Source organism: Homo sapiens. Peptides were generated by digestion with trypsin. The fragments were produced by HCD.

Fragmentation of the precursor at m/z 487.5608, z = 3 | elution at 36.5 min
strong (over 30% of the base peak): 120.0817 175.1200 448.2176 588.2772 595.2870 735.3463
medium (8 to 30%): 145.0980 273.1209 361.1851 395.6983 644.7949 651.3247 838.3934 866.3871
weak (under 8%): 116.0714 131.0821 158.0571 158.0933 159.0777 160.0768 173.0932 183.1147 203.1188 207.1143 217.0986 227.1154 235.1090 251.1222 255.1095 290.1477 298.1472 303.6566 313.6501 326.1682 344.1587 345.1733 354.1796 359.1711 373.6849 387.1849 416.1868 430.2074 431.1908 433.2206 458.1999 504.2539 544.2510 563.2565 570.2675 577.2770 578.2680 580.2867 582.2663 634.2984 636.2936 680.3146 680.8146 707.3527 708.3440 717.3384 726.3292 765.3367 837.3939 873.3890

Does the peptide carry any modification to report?
No, nothing to report.

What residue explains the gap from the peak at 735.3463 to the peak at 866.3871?
Peak-to-peak difference 131.0408; matches methionine (M), residue mass 131.0405.

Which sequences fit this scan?
TASRGDFMFSADR [almost certain, 99%]

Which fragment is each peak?
120.0817 imm F; 131.0821 int. AS-28; 145.0980 a2; 158.0933 y1-17; 159.0777 int. AS; 173.0932 b2; 175.1200 y1; 207.1143 int. FS-28; 217.0986 int. FS-18; 235.1090 int. FS; 273.1209 y2-17; 290.1477 y2; 298.1472 y5^2; 344.1587 y3-17; 359.1711 b7-18^2; 361.1851 y3; 430.2074 y4-18; 431.1908 y4-17; 448.2176 y4; 570.2675 b6-18; 577.2770 y5-18; 588.2772 b6; 595.2870 y5; 644.7949 y11^2; 680.3146 y12^2; 680.8146 y12^2 M+1; 707.3527 a7; 717.3384 b7-18; 726.3292 y6; 735.3463 b7; 838.3934 a8; 866.3871 b8

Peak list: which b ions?
b2, b6, b7 and b8.